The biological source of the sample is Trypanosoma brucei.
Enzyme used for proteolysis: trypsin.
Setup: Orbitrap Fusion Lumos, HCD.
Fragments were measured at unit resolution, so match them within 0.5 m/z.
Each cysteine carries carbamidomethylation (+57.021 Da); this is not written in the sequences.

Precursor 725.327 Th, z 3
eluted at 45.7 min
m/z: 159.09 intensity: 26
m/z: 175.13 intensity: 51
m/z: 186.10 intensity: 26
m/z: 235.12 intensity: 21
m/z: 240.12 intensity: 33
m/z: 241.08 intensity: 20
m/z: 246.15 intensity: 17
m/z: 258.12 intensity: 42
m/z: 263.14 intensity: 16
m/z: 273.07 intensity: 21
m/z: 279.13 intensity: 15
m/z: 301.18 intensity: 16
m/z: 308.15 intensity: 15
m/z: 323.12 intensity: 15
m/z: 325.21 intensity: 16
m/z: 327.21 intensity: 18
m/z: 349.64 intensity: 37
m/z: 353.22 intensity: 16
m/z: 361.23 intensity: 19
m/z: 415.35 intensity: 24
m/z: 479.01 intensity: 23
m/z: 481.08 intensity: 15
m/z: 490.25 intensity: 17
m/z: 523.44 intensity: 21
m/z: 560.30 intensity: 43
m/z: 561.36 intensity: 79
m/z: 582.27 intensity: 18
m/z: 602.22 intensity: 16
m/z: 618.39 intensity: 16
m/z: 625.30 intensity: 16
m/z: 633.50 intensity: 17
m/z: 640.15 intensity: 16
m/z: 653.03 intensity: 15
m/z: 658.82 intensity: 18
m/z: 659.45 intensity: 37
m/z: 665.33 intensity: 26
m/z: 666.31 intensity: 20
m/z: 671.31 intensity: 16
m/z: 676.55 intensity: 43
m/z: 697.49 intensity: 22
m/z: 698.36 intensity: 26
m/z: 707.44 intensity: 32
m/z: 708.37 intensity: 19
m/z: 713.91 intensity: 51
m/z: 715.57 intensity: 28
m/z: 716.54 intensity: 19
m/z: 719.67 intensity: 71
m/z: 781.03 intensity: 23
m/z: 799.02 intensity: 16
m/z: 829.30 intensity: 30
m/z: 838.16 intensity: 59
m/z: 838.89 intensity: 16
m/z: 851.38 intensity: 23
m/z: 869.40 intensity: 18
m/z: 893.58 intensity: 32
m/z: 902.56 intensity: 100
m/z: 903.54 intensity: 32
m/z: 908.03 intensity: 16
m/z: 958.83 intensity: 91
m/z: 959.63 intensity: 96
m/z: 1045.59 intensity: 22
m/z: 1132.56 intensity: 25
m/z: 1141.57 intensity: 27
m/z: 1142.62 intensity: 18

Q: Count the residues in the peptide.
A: Number of residues: 18.

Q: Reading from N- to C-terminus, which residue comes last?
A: Arginine, symbol R.

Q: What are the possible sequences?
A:
1. EQIENMIRDSEMHAEADR - firm

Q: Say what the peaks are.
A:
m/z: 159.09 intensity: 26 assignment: none
m/z: 175.13 intensity: 51 assignment: y(1)
m/z: 186.10 intensity: 26 assignment: none
m/z: 235.12 intensity: 21 assignment: none
m/z: 240.12 intensity: 33 assignment: b(2)-H2O
m/z: 241.08 intensity: 20 assignment: none
m/z: 246.15 intensity: 17 assignment: none
m/z: 258.12 intensity: 42 assignment: b(2)
m/z: 263.14 intensity: 16 assignment: none
m/z: 273.07 intensity: 21 assignment: none
m/z: 279.13 intensity: 15 assignment: none
m/z: 301.18 intensity: 16 assignment: none
m/z: 308.15 intensity: 15 assignment: none
m/z: 323.12 intensity: 15 assignment: none
m/z: 325.21 intensity: 16 assignment: none
m/z: 327.21 intensity: 18 assignment: none
m/z: 349.64 intensity: 37 assignment: y(6)^2+ or y(9)^3+
m/z: 353.22 intensity: 16 assignment: b(3)-H2O
m/z: 361.23 intensity: 19 assignment: y(3)
m/z: 415.35 intensity: 24 assignment: y(7)^2+
m/z: 479.01 intensity: 23 assignment: none
m/z: 481.08 intensity: 15 assignment: none
m/z: 490.25 intensity: 17 assignment: y(4)
m/z: 523.44 intensity: 21 assignment: y(9)^2+
m/z: 560.30 intensity: 43 assignment: none
m/z: 561.36 intensity: 79 assignment: y(5)
m/z: 582.27 intensity: 18 assignment: none
m/z: 602.22 intensity: 16 assignment: y(15)^3+
m/z: 618.39 intensity: 16 assignment: none
m/z: 625.30 intensity: 16 assignment: none
m/z: 633.50 intensity: 17 assignment: none
m/z: 640.15 intensity: 16 assignment: none
m/z: 653.03 intensity: 15 assignment: none
m/z: 658.82 intensity: 18 assignment: y(11)^2+
m/z: 659.45 intensity: 37 assignment: none
m/z: 665.33 intensity: 26 assignment: none
m/z: 666.31 intensity: 20 assignment: none
m/z: 671.31 intensity: 16 assignment: none
m/z: 676.55 intensity: 43 assignment: none
m/z: 697.49 intensity: 22 assignment: none
m/z: 698.36 intensity: 26 assignment: y(6)
m/z: 707.44 intensity: 32 assignment: none
m/z: 708.37 intensity: 19 assignment: none
m/z: 713.91 intensity: 51 assignment: none
m/z: 715.57 intensity: 28 assignment: y(12)^2+
m/z: 716.54 intensity: 19 assignment: none
m/z: 719.67 intensity: 71 assignment: prec-H2O^3+
m/z: 781.03 intensity: 23 assignment: y(13)^2+
m/z: 799.02 intensity: 16 assignment: none
m/z: 829.30 intensity: 30 assignment: y(7)
m/z: 838.16 intensity: 59 assignment: y(14)^2+
m/z: 838.89 intensity: 16 assignment: none
m/z: 851.38 intensity: 23 assignment: none
m/z: 869.40 intensity: 18 assignment: none
m/z: 893.58 intensity: 32 assignment: none
m/z: 902.56 intensity: 100 assignment: y(15)^2+
m/z: 903.54 intensity: 32 assignment: none
m/z: 908.03 intensity: 16 assignment: none
m/z: 958.83 intensity: 91 assignment: y(16)^2+
m/z: 959.63 intensity: 96 assignment: none
m/z: 1045.59 intensity: 22 assignment: y(9)
m/z: 1132.56 intensity: 25 assignment: none
m/z: 1141.57 intensity: 27 assignment: none
m/z: 1142.62 intensity: 18 assignment: none

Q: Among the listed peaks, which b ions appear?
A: b2.